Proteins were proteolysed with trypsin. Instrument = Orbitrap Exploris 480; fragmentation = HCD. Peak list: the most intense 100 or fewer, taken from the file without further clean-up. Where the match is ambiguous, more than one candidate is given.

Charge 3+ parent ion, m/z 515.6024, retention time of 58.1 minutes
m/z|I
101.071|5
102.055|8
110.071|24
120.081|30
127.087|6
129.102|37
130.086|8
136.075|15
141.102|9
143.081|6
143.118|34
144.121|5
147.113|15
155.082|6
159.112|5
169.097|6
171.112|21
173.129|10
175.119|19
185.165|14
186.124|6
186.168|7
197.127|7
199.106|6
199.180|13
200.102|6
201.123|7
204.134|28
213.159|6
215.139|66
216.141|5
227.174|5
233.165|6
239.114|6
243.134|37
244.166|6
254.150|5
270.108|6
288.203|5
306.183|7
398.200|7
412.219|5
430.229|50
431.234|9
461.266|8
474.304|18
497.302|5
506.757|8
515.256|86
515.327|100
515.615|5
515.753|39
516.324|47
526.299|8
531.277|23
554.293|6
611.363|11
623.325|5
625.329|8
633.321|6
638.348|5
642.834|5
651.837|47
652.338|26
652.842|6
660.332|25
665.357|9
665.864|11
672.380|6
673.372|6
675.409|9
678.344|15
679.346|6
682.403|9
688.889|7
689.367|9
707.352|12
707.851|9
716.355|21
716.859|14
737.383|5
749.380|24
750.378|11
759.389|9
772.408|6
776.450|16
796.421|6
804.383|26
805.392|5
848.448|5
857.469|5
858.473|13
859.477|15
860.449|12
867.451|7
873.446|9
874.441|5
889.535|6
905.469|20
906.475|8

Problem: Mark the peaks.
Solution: {"147.113": "y(1)", "204.134": "y(2)", "430.229": "y(4)", "531.277": "y(5)", "678.344": "y(6)", "749.380": "y(7)", "848.448": "y(8)", "905.469": "y(9)", "623.325": "y(12)^2", "651.837": "y(13)^2", "716.355": "y(14)^2", "243.134": "b(2)", "796.421": "b(8)", "867.451": "b(9)", "129.102": "y(1)-H2O", "130.086": "y(1)-NH3", "186.124": "y(2)-H2O", "412.219": "y(4)-H2O", "660.332": "y(6)-H2O", "642.834": "y(13)-H2O^2", "707.352": "y(14)-H2O^2", "215.139": "a(2)", "127.087": "GP-CO internal", "143.118": "VA-CO internal", "155.082": "GP internal", "171.112": "VA internal", "199.106": "TP internal", "270.108": "GPD internal", "398.200": "GPDK internal", "102.055": "immonium E", "120.081": "immonium F", "144.121": "VA-CO internal M+1", "216.141": "a(2) M+1", "431.234": "y(4) M+1", "652.338": "y(13)^2 M+1", "652.842": "y(13)^2 M+2", "679.346": "y(6) M+1", "707.851": "y(14)-H2O^2 M+1", "716.859": "y(14)^2 M+1", "750.378": "y(7) M+1", "906.475": "y(9) M+1"}

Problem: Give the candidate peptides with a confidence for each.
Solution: IEGPDKGVAFTPEGK
Assignment confidence: 99%

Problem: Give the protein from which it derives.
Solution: 2-oxoglutarate dehydrogenase E1 component (sucA, Q1MAW4, Rhizobium johnstonii), residues 252 to 266 (not unique: other genes encoding it, 15).

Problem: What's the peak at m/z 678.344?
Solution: Peak m/z 678.344 -> y(6): the last 6 residues (FTPEGK), charge 1+.

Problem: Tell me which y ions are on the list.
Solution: y1, y2, y4, y5, y6, y7, y8, y9, y12, y13 and y14.